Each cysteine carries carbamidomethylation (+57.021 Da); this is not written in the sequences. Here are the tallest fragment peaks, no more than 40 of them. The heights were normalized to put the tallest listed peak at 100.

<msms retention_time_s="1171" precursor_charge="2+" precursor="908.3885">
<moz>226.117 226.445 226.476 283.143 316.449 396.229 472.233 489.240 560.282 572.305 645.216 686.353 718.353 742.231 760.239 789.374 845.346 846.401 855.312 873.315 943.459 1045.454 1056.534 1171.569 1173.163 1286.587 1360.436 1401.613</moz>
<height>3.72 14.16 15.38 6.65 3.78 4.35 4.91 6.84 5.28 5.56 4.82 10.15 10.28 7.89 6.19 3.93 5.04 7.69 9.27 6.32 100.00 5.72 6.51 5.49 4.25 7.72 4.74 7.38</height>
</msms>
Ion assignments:
- y4, 489.240
- y5, 560.282
- y7, 718.353
- y8, 789.374
- y9, 846.401
- y10, 943.459
- y10++, 472.233
- y11, 1056.534
- y12, 1171.569
- y13, 1286.587
- y14, 1401.613
- b8, 645.216
- b9, 760.239
- b10, 873.315
- b9-H2O, 742.231
- b10-H2O, 855.312
- int(PGA), 226.117
Suggested sequence: GGGGGEDDDLPGASAAGQER
Assignment confidence: 99%
Mods: none
Elemental formula: C70H110N24O33
Explained intensity: 72%
Backbone bonds with an ion: 10 of 19
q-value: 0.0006

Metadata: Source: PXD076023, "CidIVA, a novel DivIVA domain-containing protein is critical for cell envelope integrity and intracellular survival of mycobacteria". The study examines the function of DivIVA-domain proteins of Mycobacterium smegmatis, here the interaction partners of Msm5083 in lipid biogenesis. Anti-FLAG immunoprecipitates from a strain expressing 3XFLAG-tagged Msm5083 and from a control strain carrying the empty 3XFLAG vector, both grown 12 h, were compared in four biological replicates each. FLAG immunoprecipitation from cell lysates; reduction with TCEP, alkylation with iodoacetamide, trypsin digestion 16 h at 37 °C, C18 cleanup; LC-MS/MS on Orbitrap, Proteome Discoverer results. The sample: organism: Mycobacterium smegmatis; material: cell lysate immunoprecipitate; treatment: anti-FLAG pull-down; time: 12 h growth. Enzymatic digestion was performed using trypsin. MS/MS on orbitrap, fragmentation by HCD.